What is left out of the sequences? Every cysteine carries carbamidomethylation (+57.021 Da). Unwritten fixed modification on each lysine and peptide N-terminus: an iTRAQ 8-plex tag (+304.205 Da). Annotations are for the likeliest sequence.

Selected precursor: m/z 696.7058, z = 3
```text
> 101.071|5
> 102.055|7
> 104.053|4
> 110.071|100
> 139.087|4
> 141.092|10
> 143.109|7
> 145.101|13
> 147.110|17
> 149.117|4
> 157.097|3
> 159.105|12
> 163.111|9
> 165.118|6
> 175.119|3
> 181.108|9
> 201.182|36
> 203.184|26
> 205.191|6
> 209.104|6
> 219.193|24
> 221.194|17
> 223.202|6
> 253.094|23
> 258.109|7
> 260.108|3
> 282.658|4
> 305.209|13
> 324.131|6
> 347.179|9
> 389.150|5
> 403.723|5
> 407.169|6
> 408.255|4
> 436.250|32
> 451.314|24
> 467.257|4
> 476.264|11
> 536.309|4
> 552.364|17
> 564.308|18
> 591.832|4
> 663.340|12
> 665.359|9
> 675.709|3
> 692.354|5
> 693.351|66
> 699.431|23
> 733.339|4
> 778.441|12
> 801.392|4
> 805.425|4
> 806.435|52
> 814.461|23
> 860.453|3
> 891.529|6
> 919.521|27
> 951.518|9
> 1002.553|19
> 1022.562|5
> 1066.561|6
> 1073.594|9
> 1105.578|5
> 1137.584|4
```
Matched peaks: 451.314 y1; 552.364 y2; 699.431 y3; 814.461 y4; 951.518 y5; 476.264 y5^2; 1022.562 y6; 436.250 b1; 564.308 b2; 693.351 b3; 806.435 b4; 919.521 b5; 1066.561 b6; 1137.584 b7; 467.257 y5-H2O^2; 1002.553 b6-CH4SO; 1073.594 b7-CH4SO; 408.255 a1; 536.309 a2; 665.359 a3; 778.441 a4; 891.529 a5; 181.108 internal AH-CO; 209.104 internal AH; 253.094 internal HD; 258.109 internal QE; 324.131 internal AHD; 101.071 imm Q; 102.055 imm E; 104.053 imm M; 110.071 imm H; 305.209 cleaved tag
Top hit: MQELLM[+15.9949]AHDFTK
Posterior probability: 99%
PTMs: oxidation on M6
Molecular formula: C78[13C]14H150N22[15N]2O26S2
Monoisotopic mass: 2087.1005 Da
Order taken from the database: none

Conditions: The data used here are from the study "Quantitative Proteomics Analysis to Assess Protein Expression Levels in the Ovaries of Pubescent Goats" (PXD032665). In terms of species, the sample is from Capra hircus. Conditions of this sample: strain: Anhui white goat; material: ovary; itraq mix: prepubertal and pubertal ovaries. Proteins were digested with trypsin. The instrument was Q Exactive HF.